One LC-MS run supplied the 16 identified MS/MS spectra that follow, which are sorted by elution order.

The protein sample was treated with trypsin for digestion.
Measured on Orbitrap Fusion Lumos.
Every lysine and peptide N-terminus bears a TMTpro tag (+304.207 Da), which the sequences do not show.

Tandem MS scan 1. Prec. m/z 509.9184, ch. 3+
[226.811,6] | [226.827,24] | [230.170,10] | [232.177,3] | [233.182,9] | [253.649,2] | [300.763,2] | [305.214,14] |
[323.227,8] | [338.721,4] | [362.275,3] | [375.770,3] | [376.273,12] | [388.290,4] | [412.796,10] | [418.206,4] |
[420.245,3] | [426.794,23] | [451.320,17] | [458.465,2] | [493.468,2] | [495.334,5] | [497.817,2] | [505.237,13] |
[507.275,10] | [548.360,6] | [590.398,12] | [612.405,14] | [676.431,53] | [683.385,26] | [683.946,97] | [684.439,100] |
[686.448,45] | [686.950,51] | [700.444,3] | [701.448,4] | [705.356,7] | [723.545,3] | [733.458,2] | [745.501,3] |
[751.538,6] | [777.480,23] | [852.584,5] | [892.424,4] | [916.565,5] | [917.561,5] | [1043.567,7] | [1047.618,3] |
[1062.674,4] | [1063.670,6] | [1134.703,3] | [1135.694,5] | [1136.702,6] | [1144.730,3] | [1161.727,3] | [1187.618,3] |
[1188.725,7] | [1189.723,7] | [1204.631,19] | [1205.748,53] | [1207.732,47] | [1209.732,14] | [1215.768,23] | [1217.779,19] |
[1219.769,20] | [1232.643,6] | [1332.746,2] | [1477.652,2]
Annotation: y4 (418.206), y5 (505.237), y7 (705.356), b1 (420.245), b2 (507.275), b6-H2O (892.424), whole tag (305.214)
Best candidate: DSMGQSLSGGER 90%
Calculated monoisotopic mass: 1526.7320 Da | Error: +0.9 ppm

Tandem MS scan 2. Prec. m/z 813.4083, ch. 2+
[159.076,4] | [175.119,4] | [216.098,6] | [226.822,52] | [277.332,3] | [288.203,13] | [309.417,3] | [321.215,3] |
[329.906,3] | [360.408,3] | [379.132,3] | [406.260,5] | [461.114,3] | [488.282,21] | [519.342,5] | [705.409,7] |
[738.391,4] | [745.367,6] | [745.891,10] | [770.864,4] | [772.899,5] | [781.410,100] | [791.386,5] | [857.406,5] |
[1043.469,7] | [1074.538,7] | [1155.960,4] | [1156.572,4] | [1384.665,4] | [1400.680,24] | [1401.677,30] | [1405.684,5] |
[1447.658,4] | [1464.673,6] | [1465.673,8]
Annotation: y1 (175.119), y2 (288.203), y4 (488.282), b1 (406.260), b2 (519.342), b4 (705.409), y8-CH4SO (857.406), y10-CH4SO (1043.469), b8-CH4SO (1074.538), prec-CH4SO 2+ (781.410)
Best candidate: TLGEM[+15.9949]NGDAELR 90%
Calculated monoisotopic mass: 1624.8051 Da | Error: -1.9 ppm

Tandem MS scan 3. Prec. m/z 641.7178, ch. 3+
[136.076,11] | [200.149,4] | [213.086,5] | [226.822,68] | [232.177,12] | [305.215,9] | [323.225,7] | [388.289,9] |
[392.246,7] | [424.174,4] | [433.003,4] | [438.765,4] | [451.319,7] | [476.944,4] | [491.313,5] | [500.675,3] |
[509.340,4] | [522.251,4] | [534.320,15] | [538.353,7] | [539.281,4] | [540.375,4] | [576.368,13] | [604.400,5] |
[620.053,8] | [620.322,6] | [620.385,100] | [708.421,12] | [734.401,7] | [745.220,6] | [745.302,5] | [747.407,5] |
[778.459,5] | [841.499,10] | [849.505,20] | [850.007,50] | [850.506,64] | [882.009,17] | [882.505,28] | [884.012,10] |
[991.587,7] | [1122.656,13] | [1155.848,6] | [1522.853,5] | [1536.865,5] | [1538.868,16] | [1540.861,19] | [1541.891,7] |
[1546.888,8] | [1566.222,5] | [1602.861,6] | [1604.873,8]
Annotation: y1 (451.319), y2 (538.353), b1 (392.246), b2 (491.313), b3 (604.400), b5 2+ (576.368), y4-CH4SO (708.421), prec-CH4SO 3+ (620.385), whole tag (305.215)
Best candidate: SVIKDSM[+15.9949]SK 90%
Calculated monoisotopic mass: 1922.1328 Da | Error: -0.7 ppm

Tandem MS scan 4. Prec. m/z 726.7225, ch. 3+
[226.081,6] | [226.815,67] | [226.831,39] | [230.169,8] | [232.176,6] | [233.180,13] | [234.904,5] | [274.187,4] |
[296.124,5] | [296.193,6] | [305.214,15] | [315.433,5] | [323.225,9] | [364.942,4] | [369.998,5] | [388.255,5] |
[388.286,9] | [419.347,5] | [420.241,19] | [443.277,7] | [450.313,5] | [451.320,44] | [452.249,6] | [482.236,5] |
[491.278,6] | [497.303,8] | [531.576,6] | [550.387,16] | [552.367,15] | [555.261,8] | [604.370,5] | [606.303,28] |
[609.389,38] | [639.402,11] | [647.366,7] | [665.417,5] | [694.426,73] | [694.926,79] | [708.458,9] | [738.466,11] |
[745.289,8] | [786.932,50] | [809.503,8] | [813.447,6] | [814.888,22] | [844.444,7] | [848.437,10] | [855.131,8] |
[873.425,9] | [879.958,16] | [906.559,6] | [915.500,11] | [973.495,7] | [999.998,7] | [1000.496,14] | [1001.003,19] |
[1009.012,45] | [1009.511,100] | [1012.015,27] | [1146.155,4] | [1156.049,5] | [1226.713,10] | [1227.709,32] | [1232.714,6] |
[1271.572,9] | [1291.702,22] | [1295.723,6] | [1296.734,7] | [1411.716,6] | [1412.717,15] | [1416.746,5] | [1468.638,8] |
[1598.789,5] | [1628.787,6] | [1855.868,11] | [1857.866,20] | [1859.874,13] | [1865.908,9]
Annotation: y1 (451.320), y2 (550.387), y3 (665.417), y11 2+ (786.932), y12 2+ (844.444), y13 2+ (879.958), b1 (420.241), b2 (491.278), b3 (606.303), b12 2+ (814.888), y8-H2O (1295.723), whole tag (305.214), y8-H2O 13C (1296.734)
Best candidate: DADGTTRLEYSDVK 99%
Calculated monoisotopic mass: 2177.1461 Da | Error: -0.2 ppm

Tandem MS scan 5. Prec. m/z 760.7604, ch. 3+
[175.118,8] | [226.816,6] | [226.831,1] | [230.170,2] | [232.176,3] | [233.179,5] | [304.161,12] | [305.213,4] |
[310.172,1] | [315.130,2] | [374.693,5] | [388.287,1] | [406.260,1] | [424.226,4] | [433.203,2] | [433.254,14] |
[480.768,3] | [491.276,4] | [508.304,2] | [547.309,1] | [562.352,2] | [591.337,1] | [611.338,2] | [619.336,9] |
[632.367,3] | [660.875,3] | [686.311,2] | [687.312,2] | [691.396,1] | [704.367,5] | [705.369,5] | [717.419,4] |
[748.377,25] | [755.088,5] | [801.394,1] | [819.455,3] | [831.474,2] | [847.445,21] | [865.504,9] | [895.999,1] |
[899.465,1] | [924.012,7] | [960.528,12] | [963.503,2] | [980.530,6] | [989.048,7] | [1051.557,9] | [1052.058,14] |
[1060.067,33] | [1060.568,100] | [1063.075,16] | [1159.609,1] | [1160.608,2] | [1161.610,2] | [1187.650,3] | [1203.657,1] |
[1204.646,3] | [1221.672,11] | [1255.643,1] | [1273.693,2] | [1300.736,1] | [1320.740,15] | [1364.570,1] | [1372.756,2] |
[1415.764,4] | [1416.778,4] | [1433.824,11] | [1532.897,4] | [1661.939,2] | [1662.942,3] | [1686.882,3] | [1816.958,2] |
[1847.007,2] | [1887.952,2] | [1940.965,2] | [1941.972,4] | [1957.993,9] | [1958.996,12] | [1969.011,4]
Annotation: y1 (175.118), y2 (304.161), y3 (433.203), y4 (865.504), y4 2+ (433.254), y5 (980.530), y6 2+ (547.309), y7 (1221.672), y7 2+ (611.338), y8 (1320.740), y8 2+ (660.875), y9 (1433.824), y9 2+ (717.419), y10 (1532.897), y11 (1661.939), y11 2+ (831.474), y13 (1847.007), y13 2+ (924.012), b2 (491.276), b3 (619.336), b4 (748.377), b5 (847.445), b6 (960.528), b8 (1187.650), b9 (1300.736), b10 (1415.764), b12 2+ (989.048), y5-NH3 (963.503), y7-H2O (1203.657), y7-NH3 (1204.646), a1 (406.260), a3 (591.337), a5 (819.455), prec-NH3 3+ (755.088), internal-GQE (315.130), internal-KE (562.352), internal-KEE (691.396), whole tag (305.213), b10 13C (1416.778), y11 13C (1662.942)
Best candidate: EGQEVIVQIDKEER 99%
Calculated monoisotopic mass: 2279.2618 Da | Error: -1.1 ppm

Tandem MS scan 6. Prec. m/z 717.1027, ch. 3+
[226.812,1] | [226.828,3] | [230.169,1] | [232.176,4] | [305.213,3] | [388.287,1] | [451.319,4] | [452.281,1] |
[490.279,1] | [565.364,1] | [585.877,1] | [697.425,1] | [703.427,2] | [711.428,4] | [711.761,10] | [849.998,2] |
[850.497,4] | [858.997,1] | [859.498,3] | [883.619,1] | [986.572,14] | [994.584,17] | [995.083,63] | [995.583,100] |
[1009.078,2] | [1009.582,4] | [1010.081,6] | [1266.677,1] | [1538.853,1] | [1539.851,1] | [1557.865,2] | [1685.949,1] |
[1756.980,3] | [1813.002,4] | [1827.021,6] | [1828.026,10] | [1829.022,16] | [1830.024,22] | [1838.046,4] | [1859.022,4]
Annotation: y1 (451.319), y2 (883.619), y5 2+ (585.877), b1 (452.281), b2 (565.364), b5 2+ (490.279), b8 (1266.677), b9 2+ (849.998), prec-NH3 3+ (711.428), whole tag (305.213), prec-NH3 3+ 13C (711.761), b9 2+ 13C (850.497)
Best candidate: FLREEMGVKK 90%
Calculated monoisotopic mass: 2148.2911 Da | Error: -2.2 ppm

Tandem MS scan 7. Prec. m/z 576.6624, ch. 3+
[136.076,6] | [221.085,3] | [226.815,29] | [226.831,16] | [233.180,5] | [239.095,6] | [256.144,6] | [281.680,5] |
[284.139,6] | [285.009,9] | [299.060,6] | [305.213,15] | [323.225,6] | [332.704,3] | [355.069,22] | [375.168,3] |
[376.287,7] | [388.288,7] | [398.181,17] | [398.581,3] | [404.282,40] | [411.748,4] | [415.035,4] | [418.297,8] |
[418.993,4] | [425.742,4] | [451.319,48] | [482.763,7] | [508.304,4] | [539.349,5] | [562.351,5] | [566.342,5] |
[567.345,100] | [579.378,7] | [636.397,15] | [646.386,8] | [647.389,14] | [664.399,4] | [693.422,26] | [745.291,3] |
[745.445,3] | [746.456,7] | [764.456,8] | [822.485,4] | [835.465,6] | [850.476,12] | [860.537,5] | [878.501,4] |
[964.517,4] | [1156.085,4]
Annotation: y1 (451.319), y2 (579.378), y3 (636.397), y4 (693.422), y5 (764.456), y6 (878.501), b1 (404.282), b2 (567.345), b3 (664.399), b4 (850.476), b5 (964.517), y2-NH3 (562.351), y2-NH3 2+ (281.680), b3-H2O (646.386), a1 (376.287), a2 (539.349), a4 (822.485), internal-PW-CO (256.144), internal-PW (284.139), internal-PWN (398.181), immonium Y (136.076), whole tag (305.213)
Best candidate: VYPWNAGGQK 99%
Calculated monoisotopic mass: 1726.9652 Da | Error: +0.1 ppm

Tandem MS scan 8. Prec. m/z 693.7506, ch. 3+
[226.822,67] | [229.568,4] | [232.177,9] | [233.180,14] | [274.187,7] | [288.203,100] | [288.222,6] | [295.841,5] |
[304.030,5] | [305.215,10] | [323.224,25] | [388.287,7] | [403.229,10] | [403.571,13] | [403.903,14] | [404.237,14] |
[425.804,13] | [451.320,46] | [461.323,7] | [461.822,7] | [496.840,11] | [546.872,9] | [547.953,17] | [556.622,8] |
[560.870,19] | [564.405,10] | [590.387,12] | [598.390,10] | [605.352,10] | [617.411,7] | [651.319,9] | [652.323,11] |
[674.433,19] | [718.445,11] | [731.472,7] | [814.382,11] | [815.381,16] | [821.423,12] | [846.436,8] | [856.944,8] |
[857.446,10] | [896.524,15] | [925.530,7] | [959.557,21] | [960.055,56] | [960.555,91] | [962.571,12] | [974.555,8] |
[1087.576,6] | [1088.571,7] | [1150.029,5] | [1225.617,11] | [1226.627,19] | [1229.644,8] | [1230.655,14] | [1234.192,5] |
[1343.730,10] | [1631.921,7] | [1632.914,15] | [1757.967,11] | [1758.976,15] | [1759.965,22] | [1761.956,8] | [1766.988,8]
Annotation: y2 (288.203), y3 (403.229), y7 (846.436), y9 (1087.576), y11 (1229.644), b2 2+ (425.804), b3 2+ (461.323), b4 2+ (496.840), b5 2+ (560.870), b6 2+ (617.411), b7 2+ (674.433), b11 2+ (896.524), whole tag (305.215), b3 2+ 13C (461.822), y9 13C (1088.571)
Best candidate: KLAAQLNLTDDIR 99%
Calculated monoisotopic mass: 2078.2345 Da | Error: -2.2 ppm

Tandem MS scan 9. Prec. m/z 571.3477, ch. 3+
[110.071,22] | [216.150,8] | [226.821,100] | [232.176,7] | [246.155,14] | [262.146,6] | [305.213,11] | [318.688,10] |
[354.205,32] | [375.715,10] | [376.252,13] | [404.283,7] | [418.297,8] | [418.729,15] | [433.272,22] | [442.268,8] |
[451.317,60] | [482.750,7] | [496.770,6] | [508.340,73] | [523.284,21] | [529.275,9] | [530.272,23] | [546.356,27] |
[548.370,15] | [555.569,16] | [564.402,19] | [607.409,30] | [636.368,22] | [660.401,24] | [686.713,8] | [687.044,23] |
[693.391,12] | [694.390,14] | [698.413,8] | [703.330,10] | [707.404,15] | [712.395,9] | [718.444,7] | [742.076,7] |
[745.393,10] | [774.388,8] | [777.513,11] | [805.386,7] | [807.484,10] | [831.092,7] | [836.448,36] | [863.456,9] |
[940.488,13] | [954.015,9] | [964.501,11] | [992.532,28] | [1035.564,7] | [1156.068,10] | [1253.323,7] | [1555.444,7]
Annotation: y1 (451.317), y2 (508.340), y3 (607.409), y5 (777.513), b1 (376.252), b2 (523.284), b3 (636.368), b4 (707.404), b5 (836.448), b7 (992.532), whole tag (305.213)
Best candidate: AM[+15.9949]LAEVGLVGK 99%
Calculated monoisotopic mass: 1711.0199 Da | Error: +0.8 ppm

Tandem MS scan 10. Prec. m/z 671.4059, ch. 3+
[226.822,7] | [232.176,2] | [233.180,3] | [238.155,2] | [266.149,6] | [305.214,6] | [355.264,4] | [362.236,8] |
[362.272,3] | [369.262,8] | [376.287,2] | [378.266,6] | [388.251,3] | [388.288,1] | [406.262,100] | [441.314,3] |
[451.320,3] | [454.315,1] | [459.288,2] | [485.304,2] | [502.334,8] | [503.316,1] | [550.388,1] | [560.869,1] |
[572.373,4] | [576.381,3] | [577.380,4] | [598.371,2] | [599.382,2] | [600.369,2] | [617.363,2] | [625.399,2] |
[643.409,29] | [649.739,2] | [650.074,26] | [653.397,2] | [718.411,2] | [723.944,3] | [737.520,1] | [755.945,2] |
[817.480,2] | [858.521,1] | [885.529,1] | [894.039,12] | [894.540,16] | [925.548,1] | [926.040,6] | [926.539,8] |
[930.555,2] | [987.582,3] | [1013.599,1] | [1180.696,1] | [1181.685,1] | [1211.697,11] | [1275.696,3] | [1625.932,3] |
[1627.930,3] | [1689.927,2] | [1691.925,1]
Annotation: y4 (502.334), y5 (617.363), y6 (718.411), y7 (817.480), y8 (930.555), y11 (1275.696), b1 (737.520), b1 2+ (369.262), b5 2+ (598.371), b8 2+ (755.945), y4-NH3 (485.304), y9-CH4SO (1013.599), y11-CH4SO (1211.697), prec-CH4SO 3+ (650.074), whole tag (305.214)
Best candidate: KPTM[+15.9949]LVTDLTLR 90%
Calculated monoisotopic mass: 2011.1997 Da | Error: -1.9 ppm

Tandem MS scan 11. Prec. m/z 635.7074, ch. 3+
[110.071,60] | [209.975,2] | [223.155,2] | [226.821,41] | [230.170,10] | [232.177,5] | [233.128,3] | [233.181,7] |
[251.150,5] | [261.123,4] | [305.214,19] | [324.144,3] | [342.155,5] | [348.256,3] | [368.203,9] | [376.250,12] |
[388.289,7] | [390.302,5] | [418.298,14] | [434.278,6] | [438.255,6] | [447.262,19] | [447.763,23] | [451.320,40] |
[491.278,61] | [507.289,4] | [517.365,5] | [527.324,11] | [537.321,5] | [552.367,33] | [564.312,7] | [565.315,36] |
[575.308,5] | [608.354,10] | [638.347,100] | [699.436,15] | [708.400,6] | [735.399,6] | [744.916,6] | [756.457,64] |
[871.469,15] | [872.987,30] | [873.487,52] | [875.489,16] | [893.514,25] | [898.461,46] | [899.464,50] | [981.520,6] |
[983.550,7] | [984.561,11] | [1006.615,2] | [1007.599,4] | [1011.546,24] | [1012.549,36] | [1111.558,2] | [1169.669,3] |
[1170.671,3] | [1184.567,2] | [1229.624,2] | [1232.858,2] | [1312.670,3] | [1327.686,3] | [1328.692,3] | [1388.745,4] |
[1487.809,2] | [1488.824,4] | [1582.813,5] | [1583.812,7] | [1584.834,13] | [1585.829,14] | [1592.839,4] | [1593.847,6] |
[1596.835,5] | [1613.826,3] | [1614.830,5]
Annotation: y1 (451.320), y6 2+ (527.324), y9 (1388.745), y10 (1487.809), b1 (418.298), b2 (517.365), b6 (981.520), y10-H2O 2+ (735.399), a1 (390.302), whole tag (305.214), y10 13C (1488.824)
Best candidate: IVGYDEIFGRK 90%
Calculated monoisotopic mass: 1904.1017 Da | Error: -0.7 ppm
Probably mixed in: ADFPYLHGFTK, charge 3, m/z 635.36; its peaks: b2 (491.278), y2 (552.367), b3 (638.347), y3 (699.436), y4 (756.457), y5 (893.514), b5 (898.461), b6 (1011.546), y7 (1169.669)

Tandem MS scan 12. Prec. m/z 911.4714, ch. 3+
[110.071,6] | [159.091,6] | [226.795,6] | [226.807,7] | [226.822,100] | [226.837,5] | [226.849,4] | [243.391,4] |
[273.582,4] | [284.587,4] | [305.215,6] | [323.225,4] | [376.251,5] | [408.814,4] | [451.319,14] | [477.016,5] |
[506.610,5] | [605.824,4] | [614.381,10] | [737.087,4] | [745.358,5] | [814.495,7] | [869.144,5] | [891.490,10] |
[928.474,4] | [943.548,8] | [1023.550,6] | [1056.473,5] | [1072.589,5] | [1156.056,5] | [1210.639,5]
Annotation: y1 (451.319), y2 (614.381), y4 (814.495), y5 (943.548), y6 (1072.589), b1 (376.251), b6 (891.490), immonium H (110.071), immonium W (159.091), whole tag (305.215)
Best candidate: AM[+15.9949]TPVAWWM[+15.9949]LHEETVYK 90%
Calculated monoisotopic mass: 2731.3999 Da | Error: -2.8 ppm

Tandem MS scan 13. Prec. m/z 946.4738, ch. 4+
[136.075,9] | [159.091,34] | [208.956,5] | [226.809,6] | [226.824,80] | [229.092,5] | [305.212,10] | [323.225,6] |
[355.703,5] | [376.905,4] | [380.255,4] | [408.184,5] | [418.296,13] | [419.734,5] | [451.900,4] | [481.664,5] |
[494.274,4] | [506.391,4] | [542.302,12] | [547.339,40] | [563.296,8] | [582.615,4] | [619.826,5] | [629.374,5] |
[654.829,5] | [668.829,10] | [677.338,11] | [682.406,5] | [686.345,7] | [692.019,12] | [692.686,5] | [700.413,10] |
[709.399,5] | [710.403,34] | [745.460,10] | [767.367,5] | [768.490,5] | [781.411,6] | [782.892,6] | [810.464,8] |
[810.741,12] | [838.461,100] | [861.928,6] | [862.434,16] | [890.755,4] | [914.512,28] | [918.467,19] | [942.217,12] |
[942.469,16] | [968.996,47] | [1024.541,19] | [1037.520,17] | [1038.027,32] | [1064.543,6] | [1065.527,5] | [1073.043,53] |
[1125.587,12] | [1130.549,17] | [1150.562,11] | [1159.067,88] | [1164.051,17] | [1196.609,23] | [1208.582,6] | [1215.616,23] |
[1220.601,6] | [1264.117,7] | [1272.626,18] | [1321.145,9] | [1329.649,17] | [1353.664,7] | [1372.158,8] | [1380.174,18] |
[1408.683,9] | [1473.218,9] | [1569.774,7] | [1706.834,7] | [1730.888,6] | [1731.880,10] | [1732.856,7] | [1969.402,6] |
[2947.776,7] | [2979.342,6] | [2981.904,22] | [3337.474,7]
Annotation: y7 (781.411), y11 (1196.609), y13 (1408.683), y14 2+ (782.892), y16 2+ (861.928), y17 2+ (918.467), y18 2+ (968.996), y19 2+ (1037.520), y19 3+ (692.019), y20 2+ (1073.043), y21 2+ (1130.549), y22 2+ (1159.067), y23 2+ (1215.616), y23 3+ (810.741), y24 2+ (1272.626), y25 2+ (1329.649), y26 2+ (1380.174), y27 2+ (1473.218), b1 (418.296), b2 (547.339), b3 (710.403), b4 (838.461), b5 (1024.541), b6 (1125.587), b8 (1353.664), y3-NH3 (408.184), y5-H2O (563.296), y10-H2O (1064.543), y10-NH3 (1065.527), y22-NH3 2+ (1150.562), y24-NH3 2+ (1264.117), y25-NH3 2+ (1321.145), a3 (682.406), a4 (810.464), prec-NH3 4+ (942.217), internal-NN (229.092), immonium Y (136.075), immonium W (159.091), whole tag (305.212), prec-NH3 4+ 13C (942.469), y19 2+ 13C (1038.027)
Best candidate: LEYQWTNNIGDAHTIGTRPDNGMLSLGVSYR 99%
Calculated monoisotopic mass: 3781.8807 Da | Error: -3.9 ppm

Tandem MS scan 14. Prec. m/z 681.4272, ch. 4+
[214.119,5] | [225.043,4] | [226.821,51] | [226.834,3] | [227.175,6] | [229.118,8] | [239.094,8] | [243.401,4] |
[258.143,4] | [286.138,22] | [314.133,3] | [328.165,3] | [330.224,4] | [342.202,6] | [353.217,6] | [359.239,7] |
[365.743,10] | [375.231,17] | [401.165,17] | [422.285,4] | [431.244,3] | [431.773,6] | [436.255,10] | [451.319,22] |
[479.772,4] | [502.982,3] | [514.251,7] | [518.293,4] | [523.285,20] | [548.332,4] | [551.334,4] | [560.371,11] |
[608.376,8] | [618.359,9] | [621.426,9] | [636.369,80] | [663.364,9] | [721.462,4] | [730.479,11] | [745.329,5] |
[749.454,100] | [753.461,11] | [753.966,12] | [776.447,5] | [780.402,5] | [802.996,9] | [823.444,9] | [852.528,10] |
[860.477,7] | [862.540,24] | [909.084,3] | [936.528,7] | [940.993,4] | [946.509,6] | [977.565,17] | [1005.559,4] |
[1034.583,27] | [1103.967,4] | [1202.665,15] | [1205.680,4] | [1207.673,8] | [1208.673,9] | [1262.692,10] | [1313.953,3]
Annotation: y1 (451.319), y3 (621.426), b3 (560.371), b5 (730.479), b9 2+ (753.461), b10 2+ (802.996), b11 2+ (852.528), b12 2+ (909.084), b9 2+ 13C (753.966)
Best candidate: GVVVAIDKDVVLVDAGLK 90%
Calculated monoisotopic mass: 2721.6826 Da | Error: -1.1 ppm

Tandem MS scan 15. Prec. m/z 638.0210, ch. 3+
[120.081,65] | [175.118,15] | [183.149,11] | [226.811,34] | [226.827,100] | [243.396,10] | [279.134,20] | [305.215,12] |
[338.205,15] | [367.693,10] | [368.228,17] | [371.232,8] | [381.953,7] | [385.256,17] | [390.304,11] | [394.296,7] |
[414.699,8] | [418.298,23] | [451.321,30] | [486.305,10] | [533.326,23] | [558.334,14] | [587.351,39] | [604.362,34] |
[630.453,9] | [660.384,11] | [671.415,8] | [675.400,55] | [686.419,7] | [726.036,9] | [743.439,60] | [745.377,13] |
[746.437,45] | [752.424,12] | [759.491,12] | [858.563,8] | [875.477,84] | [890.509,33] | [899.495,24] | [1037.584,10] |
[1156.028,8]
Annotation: y1 (175.118), y3 (385.256), y4 (486.305), y5 (587.351), y6 (686.419), y7 (743.439), y8 (890.509), y9 (1037.584), b1 (418.298), b2 (533.326), b3 (604.362), b4 (675.400), b5 (746.437), b6 (875.477), y3-NH3 (368.228), a1 (390.304), immonium F (120.081), whole tag (305.215)
Best candidate: IDAAAEFFGVTTPIR 99%
Calculated monoisotopic mass: 1911.0427 Da | Error: -0.8 ppm

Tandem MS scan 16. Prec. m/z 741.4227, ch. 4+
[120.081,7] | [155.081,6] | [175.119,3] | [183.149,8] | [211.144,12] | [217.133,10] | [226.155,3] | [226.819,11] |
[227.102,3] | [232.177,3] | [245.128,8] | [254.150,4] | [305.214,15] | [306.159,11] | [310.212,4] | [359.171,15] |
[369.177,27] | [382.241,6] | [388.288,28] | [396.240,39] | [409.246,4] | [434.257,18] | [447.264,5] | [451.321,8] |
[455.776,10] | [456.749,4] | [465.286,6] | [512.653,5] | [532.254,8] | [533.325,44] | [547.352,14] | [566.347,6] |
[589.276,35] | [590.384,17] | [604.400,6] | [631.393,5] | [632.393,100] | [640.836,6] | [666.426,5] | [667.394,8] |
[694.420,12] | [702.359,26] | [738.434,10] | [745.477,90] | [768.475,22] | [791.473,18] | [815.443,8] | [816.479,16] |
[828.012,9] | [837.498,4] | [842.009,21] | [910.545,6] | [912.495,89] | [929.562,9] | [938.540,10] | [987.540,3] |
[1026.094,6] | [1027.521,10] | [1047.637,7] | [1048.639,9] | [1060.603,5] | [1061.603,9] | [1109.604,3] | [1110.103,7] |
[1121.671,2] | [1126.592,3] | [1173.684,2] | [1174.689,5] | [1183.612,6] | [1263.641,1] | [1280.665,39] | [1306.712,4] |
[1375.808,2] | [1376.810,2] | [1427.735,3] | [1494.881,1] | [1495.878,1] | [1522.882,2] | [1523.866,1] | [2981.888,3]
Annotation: y1 (175.119), y2 (306.159), y4 (532.254), y5 (589.276), y6 (702.359), y7 (815.443), y8 (912.495), y8 2+ (456.749), y9 (1027.521), y10 (1126.592), y11 (1183.612), y12 (1280.665), y12 2+ (640.836), y13 (1427.735), y15 2+ (987.540), y17 2+ (1109.604), b1 (434.257), b2 (533.325), b3 (632.393), b4 (745.477), b8 2+ (768.475), b9 2+ (842.009), b13 2+ (1026.094), y12-NH3 (1263.641), a3 (604.400), internal-PG (155.081), internal-LP-CO (183.149), internal-LP (211.144), internal-PF-CO (217.133), internal-PE (227.102), internal-PF (245.128), internal-PGV (254.150), internal-VLP (310.212), internal-PFN (359.171), internal-PGVD (369.177), internal-NK (547.352), internal-FNK (694.420), internal-PFNK (791.473), internal-PFNKF (938.540), immonium F (120.081), whole tag (305.214), y17 2+ 13C (1110.103)
Best candidate: EVVLPFNKFPGVDPLLGPEMR 99%
Calculated monoisotopic mass: 2961.6647 Da | Error: -1.0 ppm
Probably mixed in: TLAPEIMIPLVATDK, charge 3, m/z 740.78; its peaks: y1 (451.321), y2 (566.347), b3 (590.384), y3 (667.394), y4 (738.434), b5 (816.479), y5 (837.498), b6 (929.562), y7 (1047.637), b7 (1060.603), b8 (1173.684)